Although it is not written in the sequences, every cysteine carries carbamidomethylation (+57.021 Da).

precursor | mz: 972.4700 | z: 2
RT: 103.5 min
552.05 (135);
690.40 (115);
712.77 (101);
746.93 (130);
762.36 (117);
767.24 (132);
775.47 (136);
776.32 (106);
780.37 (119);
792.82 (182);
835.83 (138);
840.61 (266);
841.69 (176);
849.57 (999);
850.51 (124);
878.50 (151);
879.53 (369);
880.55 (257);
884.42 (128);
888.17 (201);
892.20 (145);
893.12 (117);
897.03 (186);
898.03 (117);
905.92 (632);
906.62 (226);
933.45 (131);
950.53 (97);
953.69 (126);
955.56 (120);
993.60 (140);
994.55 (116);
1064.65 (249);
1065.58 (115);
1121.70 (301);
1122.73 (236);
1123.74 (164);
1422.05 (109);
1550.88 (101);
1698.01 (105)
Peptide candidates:
  MDFVMKQALGGATKDM(ox)GK (90%)
Theoretical neutral mass: 1942.9315 Da; Error: -3.1 ppm; Intensity explained: 37%; Bond coverage: 4 of 17; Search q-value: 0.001; Observed mass: 1942.925 Da; Order not fixed by the main ion series: M1-D2, V4-A8, L9-G10, G11-K18
Fragment annotation: 840.61: y16-H2O^2+; 849.57: y16^2+; 880.55: b7 or y9; 933.45: b8-H2O; 993.60: y10; 1064.65: y11 or b9; 1121.70: b10; 1122.73: b10 iso1; 1550.88: y15; 1698.01: y16

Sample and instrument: Sample organism: Homo sapiens. Recorded for this sample: strain: CAL-51; material: cell lysate immunoprecipitate; health: breast carcinoma; treatment: PI3K alpha pull-down (p85alpha + p110alpha antibodies); extract: SDS-PAGE gel band above 170 kDa. Proteolysis: trypsin. Spectra were acquired on LTQ Orbitrap Elite. Fragments were measured at unit resolution, so match them within 0.5 m/z.